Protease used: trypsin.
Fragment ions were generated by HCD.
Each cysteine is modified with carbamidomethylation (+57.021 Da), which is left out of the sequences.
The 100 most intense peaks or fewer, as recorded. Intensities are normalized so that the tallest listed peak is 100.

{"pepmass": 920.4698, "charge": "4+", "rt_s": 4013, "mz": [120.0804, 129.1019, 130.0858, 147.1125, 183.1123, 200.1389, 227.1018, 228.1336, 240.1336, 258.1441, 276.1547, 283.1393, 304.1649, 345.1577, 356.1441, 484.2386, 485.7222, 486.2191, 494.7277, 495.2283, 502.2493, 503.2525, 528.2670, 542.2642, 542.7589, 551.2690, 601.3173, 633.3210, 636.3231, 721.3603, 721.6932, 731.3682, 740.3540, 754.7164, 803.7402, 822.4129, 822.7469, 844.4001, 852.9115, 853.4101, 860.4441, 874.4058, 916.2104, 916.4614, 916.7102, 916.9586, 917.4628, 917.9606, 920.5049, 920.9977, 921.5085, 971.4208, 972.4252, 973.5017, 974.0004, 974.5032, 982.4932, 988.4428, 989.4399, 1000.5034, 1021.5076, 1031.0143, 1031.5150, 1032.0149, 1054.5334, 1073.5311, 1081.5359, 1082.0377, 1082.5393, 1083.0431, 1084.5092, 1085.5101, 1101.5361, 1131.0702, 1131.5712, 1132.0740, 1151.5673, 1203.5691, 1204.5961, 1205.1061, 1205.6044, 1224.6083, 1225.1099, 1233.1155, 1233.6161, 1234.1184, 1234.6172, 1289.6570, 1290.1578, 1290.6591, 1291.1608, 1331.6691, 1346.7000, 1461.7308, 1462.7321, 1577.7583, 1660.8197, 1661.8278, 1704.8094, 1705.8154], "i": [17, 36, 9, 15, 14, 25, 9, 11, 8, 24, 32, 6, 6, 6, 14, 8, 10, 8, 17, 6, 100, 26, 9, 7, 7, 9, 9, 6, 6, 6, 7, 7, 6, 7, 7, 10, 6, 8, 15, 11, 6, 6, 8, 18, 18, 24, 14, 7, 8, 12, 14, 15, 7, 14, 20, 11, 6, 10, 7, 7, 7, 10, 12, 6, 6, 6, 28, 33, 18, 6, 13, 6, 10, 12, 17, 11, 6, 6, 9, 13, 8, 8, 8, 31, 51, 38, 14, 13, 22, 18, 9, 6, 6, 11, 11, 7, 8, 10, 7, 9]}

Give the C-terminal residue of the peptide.
Lysine, i.e. K.

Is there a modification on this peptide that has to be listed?
No, none to report.

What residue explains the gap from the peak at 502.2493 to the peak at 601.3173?
The separation is 99.0680, consistent with valine (V) at residue mass 99.0684.

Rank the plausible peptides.
QVGNKTECALLGFVTDLKQDYQAVRNEVPEEK 99%

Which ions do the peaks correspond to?
y(1) +K = 147.1125; y(2) +E = 276.1547; y(4) +PE = 502.2493; y(5) +V = 601.3173; y(7) +NE = 844.4001; y(8) +R = 1000.5034; y(12) = 1461.7308; y(12)^2+ = 731.3682; y(14) +QD = 1704.8094; y(14)^2+ = 852.9115; y(15)^2+ +K = 916.9586; y(16)^2+ +L = 973.5017; y(17)^2+ +D = 1031.0143; y(18)^2+ +T = 1081.5359; y(18)^3+ = 721.3603; y(19)^2+ +V = 1131.0702; y(20)^2+ +F = 1204.5961; y(21)^2+ +G = 1233.1155; y(21)^3+ = 822.4129; y(22)^2+ +L = 1289.6570; b(2) +QV = 228.1336; b(9) = 988.4428; b(9)^2+ = 494.7277; b(10) +L = 1101.5361; b(10)^2+ = 551.2690; b(12)^2+ +LG = 636.3231; y(1)-H2O = 129.1019; y(1)-NH3 = 130.0858; y(2)-H2O = 258.1441; y(4)-H2O = 484.2386; y(8)-H2O = 982.4932; y(21)-NH3^2+ = 1224.6083; b(7)-NH3 = 740.3540; b(9)-NH3 = 971.4208; b(9)-H2O^2+ = 485.7222; b(10)-NH3 = 1084.5092; b(10)-H2O^2+ = 542.2642; b(10)-NH3^2+ = 542.7589; b(24)-NH3^2+ = 1331.6691; a(2) = 200.1389; a(10) = 1073.5311; p-NH3^4+ = 916.2104; int(PE) = 227.1018; int(GFV) = 304.1649; int(CAL) = 345.1577; int(PEE) = 356.1441; imm(F) = 120.0804; b(9)-H2O^2+ M+1 = 486.2191; b(9)^2+ M+1 = 495.2283; y(4) M+1 = 503.2525; y(18)^3+ M+1 = 721.6932; y(21)^3+ M+1 = 822.7469; y(14)^2+ M+1 = 853.4101; p-NH3^4+ M+1 = 916.4614; p-NH3^4+ M+2 = 916.7102; y(15)^2+ M+1 = 917.4628; y(15)^2+ M+2 = 917.9606; b(9)-NH3 M+1 = 972.4252; y(16)^2+ M+1 = 974.0004; y(16)^2+ M+2 = 974.5032; b(9) M+1 = 989.4399; y(17)^2+ M+1 = 1031.5150; y(17)^2+ M+2 = 1032.0149; y(18)^2+ M+1 = 1082.0377; y(18)^2+ M+2 = 1082.5393; y(18)^2+ M+3 = 1083.0431; b(10)-NH3 M+1 = 1085.5101; y(19)^2+ M+1 = 1131.5712; y(19)^2+ M+2 = 1132.0740; y(20)^2+ M+1 = 1205.1061; y(20)^2+ M+2 = 1205.6044; y(21)-NH3^2+ M+1 = 1225.1099; y(21)^2+ M+1 = 1233.6161; y(21)^2+ M+2 = 1234.1184; y(21)^2+ M+3 = 1234.6172; y(22)^2+ M+1 = 1290.1578; y(22)^2+ M+2 = 1290.6591; y(22)^2+ M+3 = 1291.1608; y(12) M+1 = 1462.7321; y(14) M+1 = 1705.8154

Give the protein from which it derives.
Plasma membrane calcium-transporting ATPase 4 (ATP2B4, P23634), residues 530 to 561.

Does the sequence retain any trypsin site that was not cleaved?
3 skipped, after K5, K18 and R25.

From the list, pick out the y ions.
y1, y2, y4, y5, y7, y8, y12, y14, y15, y16, y17, y18, y19, y20, y21 and y22.

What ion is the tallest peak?
The annotation at m/z 502.2493 is y(4), which stands for the last 4 residues (PEEK), charge 1+.